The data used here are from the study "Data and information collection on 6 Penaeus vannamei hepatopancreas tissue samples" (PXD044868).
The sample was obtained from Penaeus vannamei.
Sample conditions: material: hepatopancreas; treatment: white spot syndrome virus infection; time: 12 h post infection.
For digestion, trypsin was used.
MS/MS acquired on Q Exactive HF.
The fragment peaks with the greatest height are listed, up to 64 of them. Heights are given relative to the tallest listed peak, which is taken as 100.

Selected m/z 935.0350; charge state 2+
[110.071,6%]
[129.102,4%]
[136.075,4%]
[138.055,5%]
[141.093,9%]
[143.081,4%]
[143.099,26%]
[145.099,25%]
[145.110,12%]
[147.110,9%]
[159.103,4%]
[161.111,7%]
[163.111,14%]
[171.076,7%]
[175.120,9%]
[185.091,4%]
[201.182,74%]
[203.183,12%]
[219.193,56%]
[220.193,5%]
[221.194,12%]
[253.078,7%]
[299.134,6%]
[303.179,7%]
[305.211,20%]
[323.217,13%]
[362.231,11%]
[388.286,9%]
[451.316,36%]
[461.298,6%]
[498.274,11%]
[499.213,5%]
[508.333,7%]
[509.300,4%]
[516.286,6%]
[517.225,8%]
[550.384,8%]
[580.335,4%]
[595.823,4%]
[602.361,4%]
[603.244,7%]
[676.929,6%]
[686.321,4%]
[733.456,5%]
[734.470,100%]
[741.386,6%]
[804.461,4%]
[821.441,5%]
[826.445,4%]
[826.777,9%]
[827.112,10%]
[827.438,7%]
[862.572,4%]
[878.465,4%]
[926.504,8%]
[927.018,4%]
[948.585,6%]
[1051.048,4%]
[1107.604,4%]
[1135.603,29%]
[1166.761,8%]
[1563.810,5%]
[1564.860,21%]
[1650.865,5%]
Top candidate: TTENAWK(itraq8)PSVK(itraq8)
Confidence: 99%
PTMs: an iTRAQ 8-plex tag on K7 and an iTRAQ 8-plex tag on K11 | Calculated monoisotopic mass: 1868.0617 Da | Mass error: -3.4 ppm | Backbone bonds with an ion: 5 of 10 | Neutral mass: 1868.055 Da
Matched peaks: 185.091 b2-H2O+, 305.211 cleaved tag, 451.316 y1+, 499.213 b5-H2O+, 517.225 b5+, 550.384 y2+, 676.929 y6++, 734.470 y4+, 804.461 internal NAWK(itraq8), 1107.604 a7+, 1135.603 b7+, 1166.761 y5+